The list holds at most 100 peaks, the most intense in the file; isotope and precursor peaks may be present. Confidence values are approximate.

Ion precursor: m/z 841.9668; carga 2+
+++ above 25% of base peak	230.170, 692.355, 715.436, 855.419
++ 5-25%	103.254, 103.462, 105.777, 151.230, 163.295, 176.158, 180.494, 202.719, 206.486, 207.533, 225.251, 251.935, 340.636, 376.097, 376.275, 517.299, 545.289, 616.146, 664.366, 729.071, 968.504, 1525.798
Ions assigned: 230.170 whole tag, 376.275 y1, 545.289 b3, 664.366 a4, 692.355 b4, 715.436 y4, 855.419 b5, 968.504 b6
Proposed sequence: [TMT6plex]-SNNFYLPNQK[TMT6plex] (99%)
Mods: a TMT 6/10/11-plex tag on the N-terminus and a TMT 6/10/11-plex tag on K10; Bond coverage: 5 of 9; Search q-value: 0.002; Order taken from the database: S1-N3, P7-Q9

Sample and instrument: The analysed material came from Homo sapiens. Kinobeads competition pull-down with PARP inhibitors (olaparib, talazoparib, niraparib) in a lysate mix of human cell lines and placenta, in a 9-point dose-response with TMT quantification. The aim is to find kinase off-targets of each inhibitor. Lysate mix (HEK293, K-562, placenta, HepG2) incubated with kinobeads and inhibitor dose series (30 uM start, 5-fold dilution); TMT labelled, no offline fractionation, Orbitrap LC-MS/MS. Conditions of this sample: material: lysate mix of HEK293, K-562, HepG2 cells and placenta; method: kinobeads pull-down, TMT labelled. Peptides were generated by digestion with trypsin.